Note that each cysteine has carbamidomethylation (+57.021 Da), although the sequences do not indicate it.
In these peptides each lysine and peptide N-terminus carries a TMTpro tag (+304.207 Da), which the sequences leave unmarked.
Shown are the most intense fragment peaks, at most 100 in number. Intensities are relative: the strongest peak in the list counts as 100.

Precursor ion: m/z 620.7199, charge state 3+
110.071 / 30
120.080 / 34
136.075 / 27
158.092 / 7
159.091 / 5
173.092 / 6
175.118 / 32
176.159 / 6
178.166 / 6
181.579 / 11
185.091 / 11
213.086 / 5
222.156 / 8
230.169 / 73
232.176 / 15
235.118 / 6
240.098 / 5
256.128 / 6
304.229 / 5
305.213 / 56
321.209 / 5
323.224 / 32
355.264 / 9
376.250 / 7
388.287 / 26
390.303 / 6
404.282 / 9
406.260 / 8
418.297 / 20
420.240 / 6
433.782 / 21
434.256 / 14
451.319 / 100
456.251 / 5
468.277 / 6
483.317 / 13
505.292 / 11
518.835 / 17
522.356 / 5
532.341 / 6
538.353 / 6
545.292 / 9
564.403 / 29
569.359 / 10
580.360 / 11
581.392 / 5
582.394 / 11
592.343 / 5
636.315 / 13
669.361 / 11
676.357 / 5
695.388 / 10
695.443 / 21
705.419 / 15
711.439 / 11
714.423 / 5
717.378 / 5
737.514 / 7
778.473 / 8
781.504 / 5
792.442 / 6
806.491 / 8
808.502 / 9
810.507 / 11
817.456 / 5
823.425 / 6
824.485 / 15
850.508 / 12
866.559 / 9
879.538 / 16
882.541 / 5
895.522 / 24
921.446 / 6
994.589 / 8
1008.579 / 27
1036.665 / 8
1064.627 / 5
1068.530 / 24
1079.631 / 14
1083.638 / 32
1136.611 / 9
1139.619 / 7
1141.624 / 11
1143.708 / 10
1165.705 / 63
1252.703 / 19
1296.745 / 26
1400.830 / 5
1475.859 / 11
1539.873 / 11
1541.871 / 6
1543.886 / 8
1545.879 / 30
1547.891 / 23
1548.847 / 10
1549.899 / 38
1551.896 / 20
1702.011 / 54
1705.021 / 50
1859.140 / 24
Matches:
1) KEVAEMLK: near certain, 99%
Calculated monoisotopic mass: 1859.1372 Da | Mass error: +0.4 ppm | Bonds covered: 7 of 7 | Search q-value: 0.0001 | Observed mass: 1859.138 Da | Order not fixed by the main ion series: none
Explained peaks: 305.213 intact tag, 433.782 b2++, 451.319 y1, 483.317 b3++, 518.835 b4++, 564.403 y2, 695.443 y3, 705.419 b7++, 737.514 b1, 824.485 y4, 866.559 b2, 895.522 y5, 994.589 y6, 1036.665 b4, 1165.705 b5, 1296.745 b6

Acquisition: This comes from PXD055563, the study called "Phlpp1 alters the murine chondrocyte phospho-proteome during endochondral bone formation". The sample originates from Mus musculus. Sample details: material: chondrocytes; extract: total protein (unenriched); fraction: 12. The proteins had been digested by trypsin. The spectra were recorded on Orbitrap Fusion Lumos.